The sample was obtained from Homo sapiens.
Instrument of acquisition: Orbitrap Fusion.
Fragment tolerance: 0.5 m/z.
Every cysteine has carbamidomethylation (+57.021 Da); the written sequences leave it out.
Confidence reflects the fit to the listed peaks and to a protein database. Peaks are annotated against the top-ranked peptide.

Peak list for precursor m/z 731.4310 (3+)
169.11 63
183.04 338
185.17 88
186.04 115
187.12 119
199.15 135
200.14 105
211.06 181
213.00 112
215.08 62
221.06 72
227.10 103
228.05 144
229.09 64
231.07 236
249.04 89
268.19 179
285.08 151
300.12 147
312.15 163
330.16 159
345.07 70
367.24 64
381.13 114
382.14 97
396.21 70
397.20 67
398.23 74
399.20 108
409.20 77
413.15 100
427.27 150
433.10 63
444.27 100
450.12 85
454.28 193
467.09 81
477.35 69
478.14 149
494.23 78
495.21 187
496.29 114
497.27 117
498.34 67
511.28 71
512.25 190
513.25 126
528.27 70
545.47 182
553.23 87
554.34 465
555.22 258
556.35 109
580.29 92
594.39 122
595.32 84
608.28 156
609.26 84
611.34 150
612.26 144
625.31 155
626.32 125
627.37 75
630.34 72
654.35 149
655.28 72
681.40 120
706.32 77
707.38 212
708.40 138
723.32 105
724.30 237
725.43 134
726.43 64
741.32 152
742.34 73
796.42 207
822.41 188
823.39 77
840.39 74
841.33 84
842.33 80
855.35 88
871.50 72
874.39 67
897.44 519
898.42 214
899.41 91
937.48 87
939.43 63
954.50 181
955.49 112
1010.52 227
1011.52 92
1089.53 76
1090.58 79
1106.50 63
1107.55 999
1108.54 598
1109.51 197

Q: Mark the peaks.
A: [(268.19, "y2"), (367.24, "y3"), (454.28, "y4"), (553.23, "y5"), (681.40, "y6"), (796.42, "y7"), (897.44, "y8"), (1010.52, "y9"), (1107.55, "y10"), (554.34, "y10++"), (611.34, "y11++"), (228.05, "b2"), (285.08, "b3"), (413.15, "b4"), (512.25, "b5"), (625.31, "b6"), (724.30, "b7"), (871.50, "b8"), (1090.58, "y10-NH3"), (211.06, "b2-NH3"), (396.21, "b4-NH3"), (494.23, "b5-H2O"), (495.21, "b5-NH3"), (608.28, "b6-NH3"), (706.32, "b7-H2O"), (707.38, "b7-NH3"), (954.50, "y17++ or b9-H2O"), (725.43, "b7 isotope"), (898.42, "y8 isotope"), (1011.52, "y9 isotope"), (1108.54, "y10 isotope")]

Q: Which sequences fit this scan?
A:
* LNGQVLVFTLPLTDQVSVIK[+8.0142] (almost certain)

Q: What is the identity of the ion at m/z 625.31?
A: For m/z 625.31, the assignment is b6: the first 6 residues (LNGQVL), charge 1+.

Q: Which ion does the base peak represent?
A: m/z 1107.55, ion y10, the last 10 residues (PLTDQVSVIK), charge 1+.

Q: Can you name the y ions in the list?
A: y2, y3, y4, y5, y6, y7, y8, y9, y10 and y11.